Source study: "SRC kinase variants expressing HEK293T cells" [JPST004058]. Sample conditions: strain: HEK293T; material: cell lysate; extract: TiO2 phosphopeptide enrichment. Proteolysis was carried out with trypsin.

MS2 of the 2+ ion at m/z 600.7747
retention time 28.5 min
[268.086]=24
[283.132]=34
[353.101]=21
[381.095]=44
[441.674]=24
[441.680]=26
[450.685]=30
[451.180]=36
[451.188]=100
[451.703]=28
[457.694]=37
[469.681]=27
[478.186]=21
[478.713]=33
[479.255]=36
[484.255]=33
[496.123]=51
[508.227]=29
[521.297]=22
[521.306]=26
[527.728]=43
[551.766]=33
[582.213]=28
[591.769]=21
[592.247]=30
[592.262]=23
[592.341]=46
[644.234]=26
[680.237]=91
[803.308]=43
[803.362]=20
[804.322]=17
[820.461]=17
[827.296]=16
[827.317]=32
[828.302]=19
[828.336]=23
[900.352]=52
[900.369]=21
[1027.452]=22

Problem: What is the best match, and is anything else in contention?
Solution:
1) Y[Phospho]HDLAFQVK (prob. 0.99)

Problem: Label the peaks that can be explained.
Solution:
680.24  b5
496.12  b3
592.34  y5
381.10  b2
527.73  b8++
479.26  y8++
827.32  b6
469.68  b7-NH3++
521.31  y4
592.26  prec-NH3++
353.10  a2
591.77  prec-H2O++
478.19  b7++
820.46  y7

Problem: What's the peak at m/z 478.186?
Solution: Ion: b7++. m/z: 478.186. Corresponds to the first 7 residues (YHDLAFQ), charge 2+.